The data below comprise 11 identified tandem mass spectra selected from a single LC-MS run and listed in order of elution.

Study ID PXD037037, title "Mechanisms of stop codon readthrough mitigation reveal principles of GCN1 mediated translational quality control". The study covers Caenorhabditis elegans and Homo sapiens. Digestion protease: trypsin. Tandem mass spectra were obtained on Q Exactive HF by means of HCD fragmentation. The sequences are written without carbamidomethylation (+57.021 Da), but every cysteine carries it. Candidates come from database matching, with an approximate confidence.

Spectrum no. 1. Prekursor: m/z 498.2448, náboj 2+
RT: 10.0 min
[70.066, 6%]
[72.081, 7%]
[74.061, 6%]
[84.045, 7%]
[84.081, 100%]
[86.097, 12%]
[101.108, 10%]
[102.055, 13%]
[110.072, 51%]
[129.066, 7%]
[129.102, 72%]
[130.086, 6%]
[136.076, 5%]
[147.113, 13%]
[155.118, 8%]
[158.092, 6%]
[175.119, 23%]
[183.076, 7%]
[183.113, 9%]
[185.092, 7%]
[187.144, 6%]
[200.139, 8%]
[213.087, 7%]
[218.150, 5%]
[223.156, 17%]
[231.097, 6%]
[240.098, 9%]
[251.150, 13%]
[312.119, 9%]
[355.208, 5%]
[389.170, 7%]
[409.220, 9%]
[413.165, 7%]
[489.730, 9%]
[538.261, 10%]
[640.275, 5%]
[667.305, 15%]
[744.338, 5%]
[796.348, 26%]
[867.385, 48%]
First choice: KAEEEYAR
Match probability: 0.99
Modified residues: none
Elemental formula: C42H66N12O16
Taxon: Caenorhabditis elegans
Fragment ions:
175.119 y1
409.220 y3
538.261 y4
667.305 y5
796.348 y6
867.385 y7
200.139 b2
158.092 y1-NH3
183.113 b2-NH3
101.108 a1
489.730 parent-NH3++
84.045 immonium E-H2O
84.081 immonium K-NH3
102.055 immonium E
136.076 immonium Y

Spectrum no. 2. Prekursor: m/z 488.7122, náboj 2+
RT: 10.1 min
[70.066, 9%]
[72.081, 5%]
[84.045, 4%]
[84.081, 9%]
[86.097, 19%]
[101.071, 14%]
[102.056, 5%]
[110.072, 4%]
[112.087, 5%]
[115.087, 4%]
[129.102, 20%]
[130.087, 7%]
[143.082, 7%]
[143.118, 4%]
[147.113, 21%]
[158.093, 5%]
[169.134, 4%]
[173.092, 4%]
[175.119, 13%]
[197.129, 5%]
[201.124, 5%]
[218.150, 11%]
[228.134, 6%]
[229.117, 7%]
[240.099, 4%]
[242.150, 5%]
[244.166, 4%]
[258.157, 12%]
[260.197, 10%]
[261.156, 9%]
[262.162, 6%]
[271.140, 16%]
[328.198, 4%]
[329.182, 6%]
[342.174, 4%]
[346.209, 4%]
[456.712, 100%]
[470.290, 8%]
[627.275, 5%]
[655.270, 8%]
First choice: [Gln->pyro-Glu]-QREEEM[Oxidation]R
Match probability: 0.90
Modified residues: cyclisation to pyroglutamate on the N-terminus and oxidation on M6
Elemental formula: C37H61N13O16S
Taxon: Caenorhabditis elegans
Fragment ions:
175.119 y1
655.270 b5
158.093 y1-NH3
258.157 y2-CH4SO
84.045 a1
627.275 a5
456.712 parent-CH4SO++
101.071 immonium Q
102.056 immonium E
112.087 immonium R-NH3

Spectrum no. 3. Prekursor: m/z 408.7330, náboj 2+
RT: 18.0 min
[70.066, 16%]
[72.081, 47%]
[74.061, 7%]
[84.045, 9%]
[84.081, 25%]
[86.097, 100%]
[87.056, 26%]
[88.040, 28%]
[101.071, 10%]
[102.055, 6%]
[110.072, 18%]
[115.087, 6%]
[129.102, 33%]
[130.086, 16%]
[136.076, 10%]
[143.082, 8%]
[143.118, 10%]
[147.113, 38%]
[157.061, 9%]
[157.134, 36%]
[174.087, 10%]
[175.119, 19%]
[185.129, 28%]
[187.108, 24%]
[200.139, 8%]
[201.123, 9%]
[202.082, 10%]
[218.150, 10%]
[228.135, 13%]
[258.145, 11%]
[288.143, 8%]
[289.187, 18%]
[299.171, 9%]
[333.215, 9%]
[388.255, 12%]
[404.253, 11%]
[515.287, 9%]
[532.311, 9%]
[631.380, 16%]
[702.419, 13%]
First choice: NSNIVAAK
Match probability: 0.99
Modified residues: none
Elemental formula: C34H61N11O12
Taxon: Caenorhabditis elegans
Fragment ions:
147.113 y1
218.150 y2
289.187 y3
388.255 y4
702.419 y7
202.082 b2
129.102 y1-H2O
130.086 y1-NH3
200.139 y2-H2O
201.123 y2-NH3
87.056 a1
174.087 a2
115.087 int. AA-CO
143.082 int. AA
228.135 int. NI
72.081 immonium V
84.081 immonium K-NH3
86.097 immonium L/I

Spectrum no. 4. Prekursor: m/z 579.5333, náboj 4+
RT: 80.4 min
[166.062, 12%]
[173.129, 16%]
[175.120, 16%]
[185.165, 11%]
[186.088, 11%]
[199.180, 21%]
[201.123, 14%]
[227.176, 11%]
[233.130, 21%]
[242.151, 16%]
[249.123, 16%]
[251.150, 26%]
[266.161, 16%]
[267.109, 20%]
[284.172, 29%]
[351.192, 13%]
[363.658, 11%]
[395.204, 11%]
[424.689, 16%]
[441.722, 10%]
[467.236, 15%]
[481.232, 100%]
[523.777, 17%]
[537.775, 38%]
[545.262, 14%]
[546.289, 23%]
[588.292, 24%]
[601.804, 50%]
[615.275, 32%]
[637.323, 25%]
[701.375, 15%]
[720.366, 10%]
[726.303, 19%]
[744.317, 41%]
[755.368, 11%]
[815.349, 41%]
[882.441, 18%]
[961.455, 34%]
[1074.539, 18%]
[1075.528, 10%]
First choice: IHEAHLMEIQANLAESDEHK
Match probability: 0.99
Modified residues: none
Elemental formula: C98H155N29O34S
Taxon: Caenorhabditis elegans
Fragment ions:
284.172 y2
615.275 y5
744.317 y6
815.349 y7
251.150 b2
588.292 b5
701.375 b6
351.192 b6++
961.455 b8
481.232 b8++
1074.539 b9
537.775 b9++
601.804 b10++
637.323 b11++
266.161 y2-H2O
395.204 y3-H2O
726.303 y6-H2O
363.658 y6-H2O++
186.088 int. AN
242.151 int. IQ
267.109 int. HE

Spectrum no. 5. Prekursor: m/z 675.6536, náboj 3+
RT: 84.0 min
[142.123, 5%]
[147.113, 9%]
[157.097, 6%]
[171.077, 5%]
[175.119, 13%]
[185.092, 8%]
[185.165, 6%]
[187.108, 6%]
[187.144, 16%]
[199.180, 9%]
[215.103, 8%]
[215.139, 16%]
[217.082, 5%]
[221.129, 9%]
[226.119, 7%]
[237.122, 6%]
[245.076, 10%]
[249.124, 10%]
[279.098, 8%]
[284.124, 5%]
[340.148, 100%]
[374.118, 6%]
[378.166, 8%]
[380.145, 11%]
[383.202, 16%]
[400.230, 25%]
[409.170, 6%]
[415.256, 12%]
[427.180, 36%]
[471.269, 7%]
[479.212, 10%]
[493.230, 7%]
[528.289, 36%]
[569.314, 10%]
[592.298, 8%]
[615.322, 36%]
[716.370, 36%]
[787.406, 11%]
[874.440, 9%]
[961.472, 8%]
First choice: ITYDVVDEESSATSGAPQR
Match probability: 0.99
Modified residues: none
Elemental formula: C84H133N23O35
Taxon: Caenorhabditis elegans
Fragment ions:
175.119 y1
400.230 y3
471.269 y4
528.289 y5
615.322 y6
716.370 y7
787.406 y8
874.440 y9
961.472 y10
215.139 b2
493.230 b4
592.298 b5
383.202 y3-NH3
187.144 a2
187.108 int. DV-CO
215.103 int. DV
217.082 int. ES
226.119 int. PQ
245.076 int. DE
279.098 int. YD
374.118 int. DEE
378.166 int. YDV
380.145 int. TYD
479.212 int. TYDV

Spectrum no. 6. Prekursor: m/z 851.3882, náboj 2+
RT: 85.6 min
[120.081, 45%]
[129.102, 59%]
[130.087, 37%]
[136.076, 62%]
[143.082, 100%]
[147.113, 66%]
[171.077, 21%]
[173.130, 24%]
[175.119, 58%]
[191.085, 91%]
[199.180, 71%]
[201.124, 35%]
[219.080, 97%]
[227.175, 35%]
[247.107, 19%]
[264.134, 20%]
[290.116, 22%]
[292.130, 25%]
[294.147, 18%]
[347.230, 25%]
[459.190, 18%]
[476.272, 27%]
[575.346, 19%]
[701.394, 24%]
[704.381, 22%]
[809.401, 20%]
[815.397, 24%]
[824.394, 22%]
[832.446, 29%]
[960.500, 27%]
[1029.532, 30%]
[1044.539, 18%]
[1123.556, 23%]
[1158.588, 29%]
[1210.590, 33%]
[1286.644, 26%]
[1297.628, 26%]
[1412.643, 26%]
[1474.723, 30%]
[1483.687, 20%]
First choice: SMADSSYQQEVESIK
Match probability: 0.99
Modified residues: none
Elemental formula: C70H112N18O29S
Taxon: Caenorhabditis elegans
Fragment ions:
147.113 y1
347.230 y3
476.272 y4
575.346 y5
704.381 y6
832.446 y7
960.500 y8
1123.556 y9
1210.590 y10
1297.628 y11
1412.643 y12
1483.687 y13
219.080 b2
290.116 b3
129.102 y1-H2O
130.087 y1-NH3
191.085 a2
173.130 int. SI-CO
201.124 int. SI
264.134 int. YQ-CO
292.130 int. YQ
136.076 immonium Y

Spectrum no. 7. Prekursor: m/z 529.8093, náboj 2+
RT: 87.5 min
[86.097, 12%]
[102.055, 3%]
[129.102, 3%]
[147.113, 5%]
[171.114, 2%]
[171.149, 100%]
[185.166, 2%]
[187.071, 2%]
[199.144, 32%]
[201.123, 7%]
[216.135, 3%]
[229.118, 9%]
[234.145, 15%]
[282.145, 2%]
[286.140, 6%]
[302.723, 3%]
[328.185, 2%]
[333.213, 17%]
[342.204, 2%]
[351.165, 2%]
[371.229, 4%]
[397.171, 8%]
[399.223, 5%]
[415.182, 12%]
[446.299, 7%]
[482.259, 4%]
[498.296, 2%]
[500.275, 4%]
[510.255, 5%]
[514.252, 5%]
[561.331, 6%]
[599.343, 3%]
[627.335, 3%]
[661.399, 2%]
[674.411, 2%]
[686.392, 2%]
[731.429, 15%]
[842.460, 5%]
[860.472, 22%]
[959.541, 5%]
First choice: VVEGLDIVSK
Match probability: 0.99
Modified residues: none
Elemental formula: C47H83N11O16
Taxon: Caenorhabditis elegans
Fragment ions:
147.113 y1
234.145 y2
333.213 y3
446.299 y4
561.331 y5
674.411 y6
731.429 y7
860.472 y8
959.541 y9
199.144 b2
328.185 b3
498.296 b5
129.102 y1-H2O
216.135 y2-H2O
842.460 y8-H2O
171.149 a2
171.114 int. GL
187.071 int. EG
201.123 int. VE-CO
229.118 int. VE
286.140 int. VEG
342.204 int. LDI
399.223 int. VEGL
415.182 int. EGLD
86.097 immonium L/I
102.055 immonium E

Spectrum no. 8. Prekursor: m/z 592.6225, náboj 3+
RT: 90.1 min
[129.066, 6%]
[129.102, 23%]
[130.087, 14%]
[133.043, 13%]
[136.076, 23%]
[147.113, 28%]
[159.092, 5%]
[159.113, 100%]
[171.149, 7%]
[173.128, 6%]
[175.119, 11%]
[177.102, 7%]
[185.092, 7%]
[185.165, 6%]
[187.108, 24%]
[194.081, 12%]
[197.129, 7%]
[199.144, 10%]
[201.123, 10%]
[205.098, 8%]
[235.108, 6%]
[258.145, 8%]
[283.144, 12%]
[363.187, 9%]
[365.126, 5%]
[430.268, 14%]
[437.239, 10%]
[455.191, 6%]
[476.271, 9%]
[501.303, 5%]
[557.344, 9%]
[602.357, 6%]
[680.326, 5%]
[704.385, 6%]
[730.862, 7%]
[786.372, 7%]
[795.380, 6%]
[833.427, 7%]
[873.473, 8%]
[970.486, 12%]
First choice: SVETGNAFHEIDLSEK
Match probability: 0.99
Modified residues: none
Elemental formula: C76H118N20O29
Taxon: Caenorhabditis elegans
Fragment ions:
147.113 y1
363.187 y3
476.271 y4
704.385 y6
833.427 y7
970.486 y8
680.326 y12++
730.862 y13++
795.380 y14++
187.108 b2
129.102 y1-H2O
130.087 y1-NH3
258.145 y2-H2O
786.372 y14-H2O++
159.113 a2
173.128 int. LS-CO
201.123 int. LS

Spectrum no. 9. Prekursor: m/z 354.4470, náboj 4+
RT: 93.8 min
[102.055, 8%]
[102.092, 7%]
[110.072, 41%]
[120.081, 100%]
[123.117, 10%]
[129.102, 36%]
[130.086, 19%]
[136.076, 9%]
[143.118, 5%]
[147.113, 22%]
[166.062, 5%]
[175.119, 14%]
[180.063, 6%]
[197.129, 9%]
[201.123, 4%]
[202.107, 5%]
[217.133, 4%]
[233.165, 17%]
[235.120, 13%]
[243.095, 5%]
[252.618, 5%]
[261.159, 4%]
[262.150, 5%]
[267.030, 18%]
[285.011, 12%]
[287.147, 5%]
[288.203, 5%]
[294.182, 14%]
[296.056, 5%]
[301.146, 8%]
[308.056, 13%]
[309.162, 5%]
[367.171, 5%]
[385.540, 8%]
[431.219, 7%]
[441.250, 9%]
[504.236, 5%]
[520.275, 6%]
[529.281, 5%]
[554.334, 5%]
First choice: LFPHTQHLFFK
Match probability: 0.99
Modified residues: none
Elemental formula: C71H99N17O14
Taxon: Caenorhabditis elegans
Fragment ions:
147.113 y1
294.182 y2
441.250 y3
554.334 y4
529.281 y8++
385.540 y9+++
261.159 b2
431.219 b7++
129.102 y1-H2O
130.086 y1-NH3
520.275 y8-H2O++
233.165 a2
235.120 int. PH
367.171 int. HTQ
110.072 immonium H
120.081 immonium F

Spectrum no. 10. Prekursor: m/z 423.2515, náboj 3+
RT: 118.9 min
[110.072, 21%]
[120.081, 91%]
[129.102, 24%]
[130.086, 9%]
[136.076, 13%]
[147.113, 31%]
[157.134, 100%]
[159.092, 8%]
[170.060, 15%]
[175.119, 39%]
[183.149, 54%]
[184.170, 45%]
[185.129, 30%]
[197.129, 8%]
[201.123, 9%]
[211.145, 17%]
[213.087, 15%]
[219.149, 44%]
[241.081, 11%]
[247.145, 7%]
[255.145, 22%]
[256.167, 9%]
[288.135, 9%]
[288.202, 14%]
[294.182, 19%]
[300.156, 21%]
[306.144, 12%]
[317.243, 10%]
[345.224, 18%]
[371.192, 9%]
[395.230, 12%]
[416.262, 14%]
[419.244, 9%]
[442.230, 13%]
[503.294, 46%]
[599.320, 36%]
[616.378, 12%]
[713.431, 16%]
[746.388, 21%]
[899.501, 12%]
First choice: AIAIDAPLSAGIR
Match probability: 0.99
Modified residues: none
Elemental formula: C56H98N16O17
Taxon: Caenorhabditis elegans
Fragment ions:
175.119 y1
288.202 y2
345.224 y3
416.262 y4
503.294 y5
616.378 y6
713.431 y7
899.501 y9
185.129 b2
256.167 b3
157.134 a2
300.156 int. AID
371.192 int. AIDA

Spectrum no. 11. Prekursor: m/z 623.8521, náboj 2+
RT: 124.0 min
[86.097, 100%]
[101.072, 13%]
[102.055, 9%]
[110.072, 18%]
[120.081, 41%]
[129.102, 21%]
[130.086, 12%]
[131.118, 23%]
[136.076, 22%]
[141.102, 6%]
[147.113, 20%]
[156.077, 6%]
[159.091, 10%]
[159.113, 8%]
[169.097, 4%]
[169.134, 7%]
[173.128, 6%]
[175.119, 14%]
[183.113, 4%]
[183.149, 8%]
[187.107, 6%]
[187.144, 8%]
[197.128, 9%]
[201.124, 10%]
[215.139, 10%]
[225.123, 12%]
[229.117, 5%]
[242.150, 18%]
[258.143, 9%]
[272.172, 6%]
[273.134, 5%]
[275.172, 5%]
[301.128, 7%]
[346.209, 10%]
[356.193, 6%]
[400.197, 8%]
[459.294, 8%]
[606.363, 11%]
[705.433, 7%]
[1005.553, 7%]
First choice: LQNWVFLAQK
Match probability: 0.99
Modified residues: none
Elemental formula: C60H91N15O14
Taxon: Caenorhabditis elegans
Fragment ions:
147.113 y1
275.172 y2
346.209 y3
459.294 y4
606.363 y5
705.433 y6
1005.553 y8
242.150 b2
356.193 b3
129.102 y1-H2O
130.086 y1-NH3
258.143 y2-NH3
225.123 b2-NH3
273.134 int. NW-CO
301.128 int. NW
400.197 int. NWV
86.097 immonium L/I
101.072 immonium Q
120.081 immonium F
159.091 immonium W